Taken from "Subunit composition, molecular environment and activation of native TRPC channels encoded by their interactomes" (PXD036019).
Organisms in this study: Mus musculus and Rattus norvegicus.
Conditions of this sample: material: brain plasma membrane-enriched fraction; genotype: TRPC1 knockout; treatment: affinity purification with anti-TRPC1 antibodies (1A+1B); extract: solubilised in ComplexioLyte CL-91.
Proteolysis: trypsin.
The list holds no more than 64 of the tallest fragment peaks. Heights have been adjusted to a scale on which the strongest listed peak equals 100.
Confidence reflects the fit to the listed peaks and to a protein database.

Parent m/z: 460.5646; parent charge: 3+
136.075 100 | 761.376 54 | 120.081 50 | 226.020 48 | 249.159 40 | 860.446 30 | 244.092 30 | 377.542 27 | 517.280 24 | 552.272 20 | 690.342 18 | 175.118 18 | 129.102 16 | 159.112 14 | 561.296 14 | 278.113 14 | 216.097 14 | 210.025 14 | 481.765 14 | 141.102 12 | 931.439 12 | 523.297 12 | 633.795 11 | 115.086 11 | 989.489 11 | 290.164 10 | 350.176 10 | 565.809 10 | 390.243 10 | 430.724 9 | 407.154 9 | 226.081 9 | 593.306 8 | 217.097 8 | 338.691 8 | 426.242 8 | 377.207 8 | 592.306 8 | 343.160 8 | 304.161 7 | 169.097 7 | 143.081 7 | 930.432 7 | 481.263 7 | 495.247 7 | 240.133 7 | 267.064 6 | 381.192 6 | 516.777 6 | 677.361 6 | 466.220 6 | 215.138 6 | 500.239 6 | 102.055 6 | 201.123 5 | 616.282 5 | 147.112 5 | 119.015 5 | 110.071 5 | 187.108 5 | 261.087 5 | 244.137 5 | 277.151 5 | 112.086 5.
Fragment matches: 175.118: y1 +R, 304.161: y2 +E, 561.296: y4 +EK, 761.376: y6 +AE, 381.192: y6(2+), 860.446: y7 +V, 430.724: y7(2+), 989.489: y8 +E, 495.247: y8(2+), 552.272: y9(2+) +N, 633.795: y10(2+) +Y, 277.151: b2 +LY, 690.342: b6, 249.159: a2, 216.097: internal NE-CO, 226.081: internal NE-H2O, 244.092: internal NE, 278.113: internal YN, 343.160: internal NEV, 407.154: internal YNE, 102.055: imm. E, 112.086: imm. R-NH3, 136.075: imm. Y
Potential peptides:
#1 LYNEVAEEKER - 0.99
Modifications: none
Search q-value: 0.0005
Source protein: Centrosomal protein of 131 kDa (Cep131, Q62036)
Neutral mass: 1378.672 Da
Stretches of unproven order: E8-K9